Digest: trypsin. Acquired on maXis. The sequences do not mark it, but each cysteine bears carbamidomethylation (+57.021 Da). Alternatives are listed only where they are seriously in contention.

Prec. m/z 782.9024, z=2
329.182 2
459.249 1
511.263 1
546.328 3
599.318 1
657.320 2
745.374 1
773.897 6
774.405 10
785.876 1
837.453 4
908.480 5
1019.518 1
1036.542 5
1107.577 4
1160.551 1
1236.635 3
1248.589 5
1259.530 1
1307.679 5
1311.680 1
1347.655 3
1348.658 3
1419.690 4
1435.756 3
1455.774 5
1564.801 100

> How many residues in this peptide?
Its length is 15 residues.

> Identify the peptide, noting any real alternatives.
EKAEAQAQYSAAVAK, 0.99

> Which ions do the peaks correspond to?
546.328 y6
837.453 y8
908.480 y9
1036.542 y10
1107.577 y11
1236.635 y12
1307.679 y13
1435.756 y14
329.182 b3
657.320 b6
1248.589 b12
1347.655 b13
1019.518 y10-NH3
773.897 precursor-H2O++
1564.801 precursor
774.405 precursor-H2O++ iso1
1348.658 b13 iso1

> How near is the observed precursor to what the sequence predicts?
A theoretical m/z of 782.9019 puts the error at +0.6 ppm.

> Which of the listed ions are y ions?
y6, y8, y9, y10, y11, y12, y13 and y14.